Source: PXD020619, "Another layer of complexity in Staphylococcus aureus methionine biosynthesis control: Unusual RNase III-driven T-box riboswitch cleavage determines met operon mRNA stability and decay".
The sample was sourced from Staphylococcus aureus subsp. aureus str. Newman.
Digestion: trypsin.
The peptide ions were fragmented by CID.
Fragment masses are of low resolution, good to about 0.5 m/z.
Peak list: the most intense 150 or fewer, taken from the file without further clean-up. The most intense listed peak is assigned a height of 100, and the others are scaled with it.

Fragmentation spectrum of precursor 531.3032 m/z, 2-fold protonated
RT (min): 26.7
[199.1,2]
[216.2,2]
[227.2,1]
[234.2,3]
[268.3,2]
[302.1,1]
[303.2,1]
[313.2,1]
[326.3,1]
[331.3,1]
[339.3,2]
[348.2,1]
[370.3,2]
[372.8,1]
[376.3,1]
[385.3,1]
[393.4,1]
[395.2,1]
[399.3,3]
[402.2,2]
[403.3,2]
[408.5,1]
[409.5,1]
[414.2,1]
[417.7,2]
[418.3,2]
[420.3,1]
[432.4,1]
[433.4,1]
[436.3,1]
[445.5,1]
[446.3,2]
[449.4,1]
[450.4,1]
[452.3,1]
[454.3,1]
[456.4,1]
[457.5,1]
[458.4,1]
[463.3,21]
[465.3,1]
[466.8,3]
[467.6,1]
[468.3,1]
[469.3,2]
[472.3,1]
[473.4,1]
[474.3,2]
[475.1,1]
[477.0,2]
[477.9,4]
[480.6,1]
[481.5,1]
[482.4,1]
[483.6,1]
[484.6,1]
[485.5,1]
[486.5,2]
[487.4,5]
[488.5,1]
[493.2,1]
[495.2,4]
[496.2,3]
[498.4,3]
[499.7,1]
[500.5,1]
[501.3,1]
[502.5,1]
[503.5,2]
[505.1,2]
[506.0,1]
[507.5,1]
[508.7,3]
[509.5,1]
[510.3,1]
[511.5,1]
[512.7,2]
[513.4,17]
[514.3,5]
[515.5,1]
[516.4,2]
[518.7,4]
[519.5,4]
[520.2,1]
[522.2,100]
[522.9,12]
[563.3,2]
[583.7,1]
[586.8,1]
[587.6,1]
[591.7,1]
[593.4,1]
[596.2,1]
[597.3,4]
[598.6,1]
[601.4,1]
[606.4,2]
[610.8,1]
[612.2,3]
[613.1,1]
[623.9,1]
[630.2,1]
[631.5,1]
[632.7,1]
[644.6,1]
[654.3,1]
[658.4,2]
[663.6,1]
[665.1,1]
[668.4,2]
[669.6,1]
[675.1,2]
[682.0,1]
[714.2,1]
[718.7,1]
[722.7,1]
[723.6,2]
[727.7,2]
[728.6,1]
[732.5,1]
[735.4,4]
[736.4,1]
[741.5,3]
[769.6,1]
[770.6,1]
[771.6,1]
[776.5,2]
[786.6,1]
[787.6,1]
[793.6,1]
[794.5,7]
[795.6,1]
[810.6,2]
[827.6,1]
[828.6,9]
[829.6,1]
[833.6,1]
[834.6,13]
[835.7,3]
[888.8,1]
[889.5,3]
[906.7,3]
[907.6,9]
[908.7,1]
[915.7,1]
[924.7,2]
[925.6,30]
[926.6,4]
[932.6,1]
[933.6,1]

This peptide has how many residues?
Number of residues: 9.

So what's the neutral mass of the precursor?
The value is 1060.592 Da, the product of (m/z − 1.00728) and 2.

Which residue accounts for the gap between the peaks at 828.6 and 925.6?
Difference 97.0, in line with proline (P) (residue mass 97.1).

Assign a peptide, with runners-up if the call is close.
K[+8.0142]PSEC[+57.0215]IALK[+8.0142]
How sure: 99%
Runners-up: none found

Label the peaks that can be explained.
| m/z | ion |
|---|---|
| 339.3 | y3 |
| 741.5 | y6 |
| 828.6 | y7 |
| 925.6 | y8 |
| 463.3 | y8^2 |
| 234.2 | b2 |
| 794.5 | b7 |
| 907.6 | b8 |
| 810.6 | y7-18 |
| 889.5 | b8-18 |
| 522.2 | precursor-18^2 |
| 795.6 | b7 iso1 |
| 829.6 | y7 iso1 |
| 908.7 | b8 iso1 |
| 926.6 | y8 iso1 |